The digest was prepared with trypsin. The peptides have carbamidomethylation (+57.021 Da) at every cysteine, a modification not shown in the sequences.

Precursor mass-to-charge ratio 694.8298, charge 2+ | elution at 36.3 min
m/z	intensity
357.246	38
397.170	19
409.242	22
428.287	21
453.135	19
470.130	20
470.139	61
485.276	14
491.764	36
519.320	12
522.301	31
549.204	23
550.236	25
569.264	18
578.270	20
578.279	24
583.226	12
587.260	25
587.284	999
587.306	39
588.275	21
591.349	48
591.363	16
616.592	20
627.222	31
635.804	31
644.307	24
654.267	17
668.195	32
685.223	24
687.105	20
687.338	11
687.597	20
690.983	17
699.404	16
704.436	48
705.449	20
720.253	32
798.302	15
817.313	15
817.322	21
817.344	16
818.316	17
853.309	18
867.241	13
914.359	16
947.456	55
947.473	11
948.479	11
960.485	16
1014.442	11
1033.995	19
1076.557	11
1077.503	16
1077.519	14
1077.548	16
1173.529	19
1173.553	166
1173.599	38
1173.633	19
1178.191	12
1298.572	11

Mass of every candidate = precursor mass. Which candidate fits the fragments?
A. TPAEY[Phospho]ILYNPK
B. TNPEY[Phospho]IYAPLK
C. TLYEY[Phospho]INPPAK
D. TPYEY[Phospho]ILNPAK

Pick B, TNPEY[Phospho]IYAPLK. Compare the matched b and y ions: 1 for A, 10 for B, 1 for C and 1 for D.

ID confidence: very high
Annotated peaks: 357.246 = y3 | 428.287 = y4 | 591.349 = y5 | 704.436 = y6 | 947.456 = y7 | 1173.553 = y9 | 587.284 = y9²⁺ | 644.307 = y10²⁺ | 685.223 = b5 | 798.302 = b6 | 578.279 = y9-H2O²⁺ | 635.804 = y10-NH3²⁺ | 668.195 = b5-NH3 | 470.130 = PEY[Phospho] internal | 817.313 = PEY[Phospho]IYA internal